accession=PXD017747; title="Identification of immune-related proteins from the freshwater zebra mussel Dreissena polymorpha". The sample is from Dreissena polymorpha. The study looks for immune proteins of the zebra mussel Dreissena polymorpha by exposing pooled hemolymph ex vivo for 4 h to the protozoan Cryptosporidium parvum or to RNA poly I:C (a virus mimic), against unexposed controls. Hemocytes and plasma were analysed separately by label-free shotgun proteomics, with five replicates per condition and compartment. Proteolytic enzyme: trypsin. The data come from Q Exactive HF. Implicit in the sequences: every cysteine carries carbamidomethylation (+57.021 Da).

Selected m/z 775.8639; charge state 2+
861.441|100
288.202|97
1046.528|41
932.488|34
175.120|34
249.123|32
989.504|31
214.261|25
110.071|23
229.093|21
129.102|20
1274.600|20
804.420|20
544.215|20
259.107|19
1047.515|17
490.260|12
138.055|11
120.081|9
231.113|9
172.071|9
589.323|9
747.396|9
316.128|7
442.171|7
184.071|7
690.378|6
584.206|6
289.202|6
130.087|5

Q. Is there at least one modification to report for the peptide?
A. Modifications to report: none.

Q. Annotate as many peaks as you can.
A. 175.120 (y(1)), 288.202 (y(2)), 490.260 (y(4)), 589.323 (y(5)), 690.378 (y(6)), 747.396 (y(7)), 804.420 (y(8)), 861.441 (y(9)), 932.488 (y(10)), 989.504 (y(11)), 1046.528 (y(12)), 1274.600 (y(15)), 259.107 (b(2)-H2O), 316.128 (b(3)-H2O), 544.215 (b(6)-H2O), 249.123 (a(2)), 172.071 (internal GN), 229.093 (internal GGN), 120.081 (imm(F))

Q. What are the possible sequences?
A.
  EFGGNGGAGGGTVSDLR | 99%

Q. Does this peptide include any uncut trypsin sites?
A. None.

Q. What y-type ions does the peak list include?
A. y1, y2, y4, y5, y6, y7, y8, y9, y10, y11, y12 and y15.

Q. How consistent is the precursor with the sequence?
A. Theoretical m/z = 775.8633, thus error = +0.7 ppm.